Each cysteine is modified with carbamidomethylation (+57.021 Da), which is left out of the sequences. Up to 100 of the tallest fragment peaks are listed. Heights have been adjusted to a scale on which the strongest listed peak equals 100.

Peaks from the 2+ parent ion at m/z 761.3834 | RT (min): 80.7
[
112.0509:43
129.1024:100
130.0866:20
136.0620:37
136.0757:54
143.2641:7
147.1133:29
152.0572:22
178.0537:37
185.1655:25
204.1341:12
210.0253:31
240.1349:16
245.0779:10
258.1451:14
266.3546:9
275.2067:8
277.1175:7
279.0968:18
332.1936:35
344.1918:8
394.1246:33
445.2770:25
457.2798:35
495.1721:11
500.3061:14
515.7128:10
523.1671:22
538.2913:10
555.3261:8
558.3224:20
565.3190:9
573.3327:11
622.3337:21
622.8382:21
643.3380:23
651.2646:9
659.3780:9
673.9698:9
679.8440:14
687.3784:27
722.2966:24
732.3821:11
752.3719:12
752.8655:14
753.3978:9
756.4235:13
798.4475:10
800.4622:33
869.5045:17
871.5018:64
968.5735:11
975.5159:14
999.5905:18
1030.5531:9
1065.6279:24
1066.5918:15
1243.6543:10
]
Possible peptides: {"YDDEKALNQLGQK": 0.99}
Elemental formula: C65H104N18O24; Precursor mass error: +3.4 ppm
Explained peaks: y1-H2O at 129.1024, y1-NH3 at 130.0866, immonium Y at 136.0757, y1 at 147.1133, int DE at 245.0779, y2-NH3 at 258.1451, b2 at 279.0968, y3 at 332.1936, y6++ at 344.1918, b3 at 394.1246, y4 at 445.2770, a4 at 495.1721, y9++ at 500.3061, b4 at 523.1671, y5 at 573.3327, y11++ at 622.3337, y11++ M+1 at 622.8382, b5 at 651.2646, y12++ at 679.8440, y6 at 687.3784, b6 at 722.2966, prec-H2O++ at 752.3719, prec-NH3++ at 752.8655, y7 at 800.4622, y8 at 871.5018, y9 at 999.5905, y11 at 1243.6543
Looks chimeric with: TKNNPVLIGEPGVGK (2+), giving y2 at 204.1341, y5 at 457.2798, y7 at 643.3380, y8 at 756.4235, y9 at 869.5045, y10 at 968.5735, y11 at 1065.6279, b10 at 1066.5918

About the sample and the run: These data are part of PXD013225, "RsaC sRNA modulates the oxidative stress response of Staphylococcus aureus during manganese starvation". Origin (species): Staphylococcus aureus. Experimental condition: material: cytoplasmic proteins; method: label-free nanoLC-MS/MS. Digestion: trypsin.